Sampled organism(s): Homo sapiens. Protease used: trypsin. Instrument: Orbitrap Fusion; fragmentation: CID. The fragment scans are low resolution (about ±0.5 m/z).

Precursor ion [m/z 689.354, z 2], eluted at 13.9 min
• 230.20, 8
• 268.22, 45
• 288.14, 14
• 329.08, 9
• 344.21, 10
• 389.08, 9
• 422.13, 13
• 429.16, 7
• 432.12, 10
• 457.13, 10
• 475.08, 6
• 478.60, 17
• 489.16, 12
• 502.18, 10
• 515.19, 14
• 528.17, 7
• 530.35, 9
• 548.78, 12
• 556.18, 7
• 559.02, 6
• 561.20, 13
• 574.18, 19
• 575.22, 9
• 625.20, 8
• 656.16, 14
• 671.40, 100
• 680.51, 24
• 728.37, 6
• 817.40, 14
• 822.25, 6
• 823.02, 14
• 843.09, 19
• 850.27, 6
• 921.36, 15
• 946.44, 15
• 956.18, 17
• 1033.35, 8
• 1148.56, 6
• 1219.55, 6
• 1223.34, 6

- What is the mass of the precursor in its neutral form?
  It comes to 1376.693 Da, via (m/z − 1.00728) × 2.

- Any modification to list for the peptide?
  Yep: a TMT 6/10/11-plex tag on the N-terminus, carbamidomethylation on C4 and acetylation on K8.

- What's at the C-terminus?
  R = arginine.

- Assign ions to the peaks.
  432.12 [y3], 561.20 [y4], 850.27 [y6], 921.36 [y7], 344.21 [b1], 457.13 [b2], 528.17 [b3], 817.40 [b5], 946.44 [b6], 1033.35 [b7], 671.40 [b4-17], 429.16 [a2], 680.51 [parent-18^2]

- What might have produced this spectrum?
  {"[TMT6plex]-NLAC[Carbamidomethyl]EESK[Acetyl]R": "high, 99%"}

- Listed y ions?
  y3, y4, y6 and y7.

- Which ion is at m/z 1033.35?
  m/z 1033.35 is b7: the first 7 residues (NLACEES), charge 1+.

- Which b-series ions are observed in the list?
  b1, b2, b3, b5, b6 and b7.